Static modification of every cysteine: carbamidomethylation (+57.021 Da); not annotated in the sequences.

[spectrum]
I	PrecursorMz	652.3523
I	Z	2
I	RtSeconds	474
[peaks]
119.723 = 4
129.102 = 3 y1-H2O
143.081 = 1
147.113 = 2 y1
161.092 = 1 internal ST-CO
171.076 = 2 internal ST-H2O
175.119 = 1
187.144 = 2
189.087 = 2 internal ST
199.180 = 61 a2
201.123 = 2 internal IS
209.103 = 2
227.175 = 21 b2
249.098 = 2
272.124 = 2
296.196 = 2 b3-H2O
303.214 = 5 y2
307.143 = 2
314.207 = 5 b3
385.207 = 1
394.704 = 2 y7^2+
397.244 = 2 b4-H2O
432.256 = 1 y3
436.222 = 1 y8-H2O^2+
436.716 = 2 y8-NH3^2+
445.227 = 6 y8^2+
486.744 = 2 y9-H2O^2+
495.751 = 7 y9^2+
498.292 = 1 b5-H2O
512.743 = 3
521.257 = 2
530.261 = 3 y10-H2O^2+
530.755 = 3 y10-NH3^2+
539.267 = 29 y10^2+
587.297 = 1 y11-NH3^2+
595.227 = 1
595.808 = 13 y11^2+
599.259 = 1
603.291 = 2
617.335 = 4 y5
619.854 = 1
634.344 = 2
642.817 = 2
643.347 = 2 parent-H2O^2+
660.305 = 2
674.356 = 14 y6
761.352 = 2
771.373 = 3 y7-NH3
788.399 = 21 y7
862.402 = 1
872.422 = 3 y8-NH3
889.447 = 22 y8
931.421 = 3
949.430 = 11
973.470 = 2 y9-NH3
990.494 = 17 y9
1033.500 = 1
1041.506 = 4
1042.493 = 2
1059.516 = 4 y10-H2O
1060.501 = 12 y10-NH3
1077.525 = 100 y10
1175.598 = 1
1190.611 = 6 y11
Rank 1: IISTTNGGQERK, 99%
Mods: none
Chemical formula: C53H94N18O20
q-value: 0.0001
Protein: Amine oxidase [flavin-containing] B (MAOB, P27338)
Protein positions: 198-209
Residues whose order the peaks leave open: G8-Q9

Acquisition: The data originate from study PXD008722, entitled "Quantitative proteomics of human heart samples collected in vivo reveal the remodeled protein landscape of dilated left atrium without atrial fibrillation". The analysed material came from Homo sapiens. The sample: material: right atrium biopsy; clinical group: mitral valve regurgitation; fraction: 2. Digestion of the proteins employed trypsin. Instrument: Q Exactive; fragmentation: HCD.